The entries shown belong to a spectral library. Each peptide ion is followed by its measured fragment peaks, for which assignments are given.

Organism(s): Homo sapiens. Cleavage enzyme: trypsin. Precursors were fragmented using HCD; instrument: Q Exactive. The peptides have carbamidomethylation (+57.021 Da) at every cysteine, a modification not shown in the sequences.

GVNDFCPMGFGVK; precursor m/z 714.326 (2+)
120.081; 54 imm. F / 129.103; 100 a2 / 133.042; 9 imm. C(cam) / 136.076; 9 / 143.118; 12 /
147.113; 32 y1 / 153.356; 6 / 157.098; 12 b2 / 169.134; 9 / 171.113; 7 /
197.129; 10 / 201.124; 16 / 214.119; 9 int(VN) / 215.139; 8 / 229.119; 8 /
230.077; 13 int(ND) / 303.204; 12 y3 / 311.173; 12 / 377.145; 12 int(NDF) / 397.221; 10 /
488.211; 7 / 507.294; 36 y5 / 565.225; 11 / 587.219; 7 / 589.282; 9 int(PMGFGV) /
735.388; 100 y7 / 772.427; 16 / 895.416; 40 y8 / 1042.491; 9 y9
How sure: very high

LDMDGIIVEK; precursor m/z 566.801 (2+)
104.054; 19 imm. M / 120.081; 31 / 121.315; 15 / 129.103; 67 y1-H2O / 134.896; 14 /
136.076; 57 / 143.118; 25 / 147.114; 21 y1 / 171.078; 16 / 175.119; 16 /
183.113; 25 / 189.086; 14 / 201.124; 100 a2 / 229.119; 43 b2 / 258.145; 20 y2-H2O /
375.225; 29 y3 / 399.221; 19 / 488.309; 29 y4 / 532.207; 17 b5 / 549.283; 14 /
631.386; 16 / 651.322; 13 / 653.299; 14 / 658.411; 19 y6 / 773.441; 19 y7 /
904.474; 23 y8 / 912.007; 14
How sure: very high